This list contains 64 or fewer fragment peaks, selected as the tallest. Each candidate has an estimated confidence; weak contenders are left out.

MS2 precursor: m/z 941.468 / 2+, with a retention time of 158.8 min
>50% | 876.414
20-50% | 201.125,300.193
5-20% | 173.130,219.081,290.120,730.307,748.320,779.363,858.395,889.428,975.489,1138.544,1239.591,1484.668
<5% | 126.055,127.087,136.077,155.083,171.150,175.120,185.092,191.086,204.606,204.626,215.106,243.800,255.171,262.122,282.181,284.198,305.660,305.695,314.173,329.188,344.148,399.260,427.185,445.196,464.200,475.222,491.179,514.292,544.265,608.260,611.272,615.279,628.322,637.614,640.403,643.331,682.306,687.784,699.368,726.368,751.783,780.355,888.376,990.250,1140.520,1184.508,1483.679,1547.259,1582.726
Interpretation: SLVVDETYVPPAFSDDK - 99%
Modified residues: none; Theoretical neutral mass: 1880.9044 Da; Explained intensity: 72%; Cleavages seen: 12 of 16; Protein: Alpha-fetoprotein (AFP, P02771); Location: 514-530; Precursor neutral mass: 1880.921 Da; Residues the ladder does not order: S1-L2, S14-K17
Ions assigned:
876.414: y8
300.193: b3
201.125: b2
975.489: y9
173.130: a2
889.428: b8-18
1239.591: y11
1138.544: y10
779.363: y7
858.395: y8-18
1483.679: y13
464.200: y4
726.368: b7-18
682.306: y6
514.292: b5
399.260: b4
282.181: b3-18
1582.726: y14
445.196: internal-VDET
611.272: y5
615.279: internal-PPAFSD
314.173: internal-VVD
344.148: internal-VDE
643.331: b6
215.106: internal-VD
136.077: immonium Y

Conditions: The sample derives from Homo sapiens. Recorded for this sample: method: Q Exactive, LC-MS/MS. Which fragmentation method? HCD.